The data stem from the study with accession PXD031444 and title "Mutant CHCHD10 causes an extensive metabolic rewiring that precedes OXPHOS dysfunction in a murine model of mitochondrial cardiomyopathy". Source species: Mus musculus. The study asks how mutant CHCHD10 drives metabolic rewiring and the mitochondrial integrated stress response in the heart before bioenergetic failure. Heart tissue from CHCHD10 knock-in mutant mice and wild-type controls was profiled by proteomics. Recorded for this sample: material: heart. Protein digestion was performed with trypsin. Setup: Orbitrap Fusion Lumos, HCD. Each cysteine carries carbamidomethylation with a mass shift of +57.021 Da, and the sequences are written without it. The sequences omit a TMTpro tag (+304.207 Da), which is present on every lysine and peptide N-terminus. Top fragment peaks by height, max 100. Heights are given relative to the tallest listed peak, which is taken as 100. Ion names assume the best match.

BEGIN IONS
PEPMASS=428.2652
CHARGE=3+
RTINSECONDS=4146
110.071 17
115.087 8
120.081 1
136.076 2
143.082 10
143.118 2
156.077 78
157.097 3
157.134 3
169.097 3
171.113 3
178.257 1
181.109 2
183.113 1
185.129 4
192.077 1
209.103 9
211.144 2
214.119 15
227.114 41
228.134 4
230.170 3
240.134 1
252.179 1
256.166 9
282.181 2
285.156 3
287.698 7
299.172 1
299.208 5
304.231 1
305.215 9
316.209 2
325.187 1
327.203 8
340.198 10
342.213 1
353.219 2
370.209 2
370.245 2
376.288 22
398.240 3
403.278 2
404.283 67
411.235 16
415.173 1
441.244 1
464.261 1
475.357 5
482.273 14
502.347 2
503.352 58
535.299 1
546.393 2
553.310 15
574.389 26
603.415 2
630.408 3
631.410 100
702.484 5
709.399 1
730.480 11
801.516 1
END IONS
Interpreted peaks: Imm-H at 110.071 | internal AA-CO at 115.087 | internal AA at 143.082 | internal VA-CO at 143.118 | y(1) at 156.077 | internal GV at 157.097 | internal AL-CO at 157.134 | internal VA at 171.113 | internal AL at 185.129 | y(2)-H2O at 209.103 | internal AAA at 214.119 | y(2) at 227.114 | internal VAG at 228.134 | internal AAL at 256.166 | internal AGVA at 299.172 | whole tag at 305.215 | internal VAGV at 327.203 | y(3) at 340.198 | a(1) at 376.288 | b(1) at 404.283 | y(4) at 411.235 | a(2) at 475.357 | y(5) at 482.273 | b(2) at 503.352 | a(3) at 546.393 | y(6) at 553.310 | b(3) at 574.389 | a(4) at 603.415 | b(4) at 631.410 | a(5) at 702.484 | y(8) at 709.399 | b(5) at 730.480 | b(6) at 801.516
Proposed peptide: VVAGVAAALAH
P(correct): 99%
Mods: only the fixed ones; Elemental formula: C52[13C]7H100N14[15N]2O15; Calculated mass: 1281.7730 Da; Precursor error: +0.6 ppm; Bonds covered: 10 of 10; Observed mass: 1281.774 Da